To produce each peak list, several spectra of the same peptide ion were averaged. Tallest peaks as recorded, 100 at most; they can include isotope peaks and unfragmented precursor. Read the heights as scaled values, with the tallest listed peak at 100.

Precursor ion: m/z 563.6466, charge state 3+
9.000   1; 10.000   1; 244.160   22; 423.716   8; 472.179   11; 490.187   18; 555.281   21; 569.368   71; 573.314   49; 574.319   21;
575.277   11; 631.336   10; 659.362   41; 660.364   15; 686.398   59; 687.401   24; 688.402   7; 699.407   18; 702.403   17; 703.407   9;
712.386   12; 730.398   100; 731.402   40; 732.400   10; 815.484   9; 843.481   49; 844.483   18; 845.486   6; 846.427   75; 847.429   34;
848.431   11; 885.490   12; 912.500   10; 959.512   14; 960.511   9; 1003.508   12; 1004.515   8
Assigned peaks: y2 +PK (244.160) | y5 +SEI (573.314) | y6 +L (686.398) | y7 +C[Carbamidomethyl] (846.427) | y7++ (423.716) | y8 +L (959.512) | b7 (659.362) | b8 +A (730.398) | b9 +L (843.481) | b10 +C[Carbamidomethyl] (1003.508) | b8-H2O (712.386) | a8 (702.403) | a9 (815.484) | int(C[Carbamidomethyl]LSE) (490.187) | y5 isotope (574.319) | b7 isotope (660.364) | y6 isotope (687.401) | y6 2nd isotope (688.402) | a8 isotope (703.407) | b8 isotope (731.402) | b8 2nd isotope (732.400) | b9 isotope (844.483) | b9 2nd isotope (845.486) | y7 isotope (847.429) | y7 2nd isotope (848.431) | y8 isotope (960.511) | b10 isotope (1004.515)
Interpretation: KVVSSTGALC[Carbamidomethyl]LSEIPK
Certainty: probable, 90%
Other candidates: none
Mods: carbamidomethylation on C10 | Chemical formula: C73H129N19O24S | Share of listed intensity explained: 81% | Order taken from the database: K1-G7, S12-I14, P15-K16

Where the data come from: The sample was obtained from Zea mays. Frag. method: CID.